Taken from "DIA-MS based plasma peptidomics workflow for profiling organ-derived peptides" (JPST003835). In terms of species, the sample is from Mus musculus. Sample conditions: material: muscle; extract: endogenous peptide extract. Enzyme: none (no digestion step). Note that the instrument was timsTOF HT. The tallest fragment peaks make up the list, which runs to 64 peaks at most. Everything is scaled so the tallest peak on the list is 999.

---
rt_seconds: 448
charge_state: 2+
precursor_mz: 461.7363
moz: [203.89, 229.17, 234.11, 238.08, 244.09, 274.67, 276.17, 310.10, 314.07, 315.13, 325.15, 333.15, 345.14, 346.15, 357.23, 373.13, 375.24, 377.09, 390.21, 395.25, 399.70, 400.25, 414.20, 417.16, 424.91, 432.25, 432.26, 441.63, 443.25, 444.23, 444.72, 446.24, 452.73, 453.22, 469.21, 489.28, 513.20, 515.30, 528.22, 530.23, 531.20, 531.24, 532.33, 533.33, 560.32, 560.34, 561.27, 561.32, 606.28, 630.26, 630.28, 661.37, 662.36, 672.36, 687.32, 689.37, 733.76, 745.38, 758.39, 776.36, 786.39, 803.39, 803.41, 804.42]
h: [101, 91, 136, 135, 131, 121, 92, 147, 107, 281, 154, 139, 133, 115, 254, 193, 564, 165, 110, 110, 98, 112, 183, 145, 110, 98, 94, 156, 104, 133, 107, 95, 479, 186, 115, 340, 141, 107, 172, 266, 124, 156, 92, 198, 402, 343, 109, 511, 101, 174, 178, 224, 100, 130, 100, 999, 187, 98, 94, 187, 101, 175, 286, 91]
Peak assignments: 234.11 (y2 +NT), 276.17 (b2 +KF), 375.24 (b3 +V), 432.26 (b4 +G), 489.28 (b5 +G), 560.32 (b6 +A), 689.37 (b7 +E), 803.41 (b8 +N), 417.16 (y4-NH3), 530.23 (y6-H2O), 531.20 (y6-NH3), 630.28 (y7-NH3), 776.36 (y8-H2O), 357.23 (b3-H2O), 532.33 (a6), 661.37 (a7), 452.73 (precursor-H2O 2+), 453.22 (precursor-NH3 2+), 244.09 (internal EN), 315.13 (internal AEN)
Proposed peptides:
1. KFVGGAENT | 99%
Modifications: none
Theoretical neutral mass: 921.4556 Da
Precursor error: +2.7 ppm
Cleavages seen: 7 of 8
Residues the ladder does not order: K1-F2